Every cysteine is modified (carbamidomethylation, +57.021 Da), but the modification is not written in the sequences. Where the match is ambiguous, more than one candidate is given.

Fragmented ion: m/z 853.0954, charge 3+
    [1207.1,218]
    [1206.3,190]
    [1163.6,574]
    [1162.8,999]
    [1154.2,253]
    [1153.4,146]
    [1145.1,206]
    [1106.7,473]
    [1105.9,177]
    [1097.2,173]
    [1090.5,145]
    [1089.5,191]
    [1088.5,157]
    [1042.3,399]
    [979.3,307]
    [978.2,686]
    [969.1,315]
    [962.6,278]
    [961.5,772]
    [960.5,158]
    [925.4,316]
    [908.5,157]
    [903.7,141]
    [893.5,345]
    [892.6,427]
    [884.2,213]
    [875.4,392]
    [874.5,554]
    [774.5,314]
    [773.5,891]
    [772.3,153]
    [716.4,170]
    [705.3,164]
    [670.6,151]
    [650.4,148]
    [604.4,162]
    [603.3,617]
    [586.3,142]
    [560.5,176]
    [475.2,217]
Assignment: VSHLNVEISSASDEQSTGIQQISK, high
Molecular formula: C106H177N31O42
Calculated mass: 2556.2667 Da
Precursor error: -0.9 ppm
Intensity explained: 67%
Measured neutral mass: 2556.264 Da
Fragment annotation: {"475.2": "y4", "586.3": "y5-NH3", "603.3": "y5", "604.4": "y5 M+1", "650.4": "b6", "670.6": "b13^2", "716.4": "y6", "773.5": "y7", "774.5": "y7 M+1", "874.5": "y8", "875.4": "y8 M+1", "892.6": "b8", "961.5": "y9", "962.6": "y9 M+1", "969.1": "b19-H2O^2", "978.2": "b19^2", "1042.3": "b20^2", "1089.5": "y10", "1090.5": "y10 M+1", "1097.2": "b21-H2O^2", "1105.9": "b21^2", "1162.8": "b22^2", "1206.3": "b23^2"}

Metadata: Peptides were generated by digestion with trypsin. Note that fragmentation was by CID. Fragments were measured at unit resolution, so match them within 0.5 m/z.